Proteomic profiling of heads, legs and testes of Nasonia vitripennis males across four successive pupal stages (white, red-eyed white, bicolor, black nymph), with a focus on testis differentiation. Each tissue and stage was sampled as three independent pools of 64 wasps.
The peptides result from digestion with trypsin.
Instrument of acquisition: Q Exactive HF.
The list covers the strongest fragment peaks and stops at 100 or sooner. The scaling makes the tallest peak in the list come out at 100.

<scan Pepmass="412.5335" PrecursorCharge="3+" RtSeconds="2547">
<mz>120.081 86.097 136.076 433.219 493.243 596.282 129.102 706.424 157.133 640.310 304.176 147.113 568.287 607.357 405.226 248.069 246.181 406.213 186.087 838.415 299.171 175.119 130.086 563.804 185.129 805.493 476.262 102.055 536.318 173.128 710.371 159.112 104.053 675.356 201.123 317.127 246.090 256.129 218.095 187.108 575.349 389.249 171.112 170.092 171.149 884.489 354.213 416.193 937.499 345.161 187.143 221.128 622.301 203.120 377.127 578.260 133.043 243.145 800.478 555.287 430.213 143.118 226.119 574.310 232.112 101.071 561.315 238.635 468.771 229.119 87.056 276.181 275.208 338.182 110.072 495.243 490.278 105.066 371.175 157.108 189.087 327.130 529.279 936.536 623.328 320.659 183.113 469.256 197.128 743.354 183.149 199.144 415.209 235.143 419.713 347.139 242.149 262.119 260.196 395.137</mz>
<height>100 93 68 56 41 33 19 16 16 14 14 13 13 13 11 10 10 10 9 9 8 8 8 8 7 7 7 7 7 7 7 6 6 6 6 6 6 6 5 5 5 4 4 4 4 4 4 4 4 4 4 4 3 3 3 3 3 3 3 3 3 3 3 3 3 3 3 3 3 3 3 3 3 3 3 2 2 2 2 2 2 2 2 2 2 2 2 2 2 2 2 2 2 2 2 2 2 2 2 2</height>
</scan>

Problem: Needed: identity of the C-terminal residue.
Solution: Lysine (K).

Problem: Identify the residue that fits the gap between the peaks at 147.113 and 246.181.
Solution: Observed 99.068, residue mass 99.068, matched to valine (V).

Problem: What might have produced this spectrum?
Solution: RFEYFSC(cam)VK [99%]

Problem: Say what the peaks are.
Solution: {"147.113": "y1", "246.181": "y2", "406.213": "y3", "493.243": "y4", "640.310": "y5", "320.659": "y5 2+", "304.176": "b2", "433.219": "b3", "596.282": "b4", "743.354": "b5", "129.102": "y1-H2O", "130.086": "y1-NH3", "622.301": "y5-H2O", "415.209": "b3-H2O", "416.193": "b3-NH3", "276.181": "a2", "405.226": "a3", "568.287": "a4", "248.069": "internal SC(cam)", "347.139": "internal SC(cam)V", "377.127": "internal FSC(cam)-H2O", "395.137": "internal FSC(cam)", "102.055": "E immonium", "120.081": "F immonium", "133.043": "C(cam) immonium", "136.076": "Y immonium"}
Probably co-isolated: LANMVVAFNKK (3+, m/z 412.24): b2 185.129, y2 275.208, b3 299.171, y3 389.249, b4 430.213, b5 529.279, y4 536.318, y5 607.357, y6 706.424, y7 805.493, y8 936.536